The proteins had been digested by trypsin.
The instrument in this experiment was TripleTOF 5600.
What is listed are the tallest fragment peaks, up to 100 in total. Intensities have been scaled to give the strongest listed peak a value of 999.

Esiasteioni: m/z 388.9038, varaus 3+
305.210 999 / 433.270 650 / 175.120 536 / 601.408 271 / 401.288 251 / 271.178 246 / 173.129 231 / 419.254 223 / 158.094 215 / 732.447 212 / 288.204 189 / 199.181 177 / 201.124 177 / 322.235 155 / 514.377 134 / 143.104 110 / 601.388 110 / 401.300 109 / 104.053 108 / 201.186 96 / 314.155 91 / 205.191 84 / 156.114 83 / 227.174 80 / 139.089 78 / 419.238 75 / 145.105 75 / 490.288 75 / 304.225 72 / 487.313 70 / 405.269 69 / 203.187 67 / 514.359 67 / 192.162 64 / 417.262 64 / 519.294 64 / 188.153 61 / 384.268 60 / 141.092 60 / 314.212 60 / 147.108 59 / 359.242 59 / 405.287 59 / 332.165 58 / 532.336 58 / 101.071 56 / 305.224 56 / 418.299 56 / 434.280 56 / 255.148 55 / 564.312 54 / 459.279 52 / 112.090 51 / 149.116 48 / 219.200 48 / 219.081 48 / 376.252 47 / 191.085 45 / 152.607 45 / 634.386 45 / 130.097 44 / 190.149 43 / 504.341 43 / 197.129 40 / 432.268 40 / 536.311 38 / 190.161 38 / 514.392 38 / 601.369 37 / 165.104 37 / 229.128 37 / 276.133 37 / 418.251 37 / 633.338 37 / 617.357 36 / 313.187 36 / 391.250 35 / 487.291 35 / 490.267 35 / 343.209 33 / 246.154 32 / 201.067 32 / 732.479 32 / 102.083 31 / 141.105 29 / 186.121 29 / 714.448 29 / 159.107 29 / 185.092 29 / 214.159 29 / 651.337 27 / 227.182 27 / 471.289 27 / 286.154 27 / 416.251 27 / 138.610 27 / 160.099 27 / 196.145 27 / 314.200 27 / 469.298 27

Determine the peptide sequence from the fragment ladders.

For the precursor at m/z 388.9038 in charge state 3+, the neutral mass is 1163.690 Da.

The y ions, taken from the C-terminus, build up from water plus a proton (19.018):
y1 175.120: +156.102 = R
y2 288.204: +113.084 = L/I
y3 401.288: +113.084 = L/I
y4 514.377: +113.089 = L/I
y5 601.408: +87.031 = S
y6 732.447: +131.039 = M
From the final y ion to the full peptide (MH+): 432.25 = Q with the terminal +304.21

Reading from the N-terminal end, the b series starts at a proton (1.007):
b1 433.270: +432.263 = Q with the terminal +304.21
b2 564.312: +131.042 = M
b3 651.337: +87.025 = S

So the match is [iTRAQ8plex]-QMSLLLR, and its mass works out to 1163.700 Da. Note that the steps do not separate L from I.

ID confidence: 99%
What each peak is: {"433.270": "b1", "175.120": "y1", "601.408": "y5", "401.288": "y3", "271.178": "y2-17", "158.094": "y1-17", "732.447": "y6", "288.204": "y2", "514.377": "y4", "104.053": "imm(M)", "314.155": "MSL-18 internal", "384.268": "y3-17", "332.165": "MSL internal", "101.071": "imm(Q)", "564.312": "b2", "536.311": "a2", "633.338": "b3-18", "651.337": "b3"}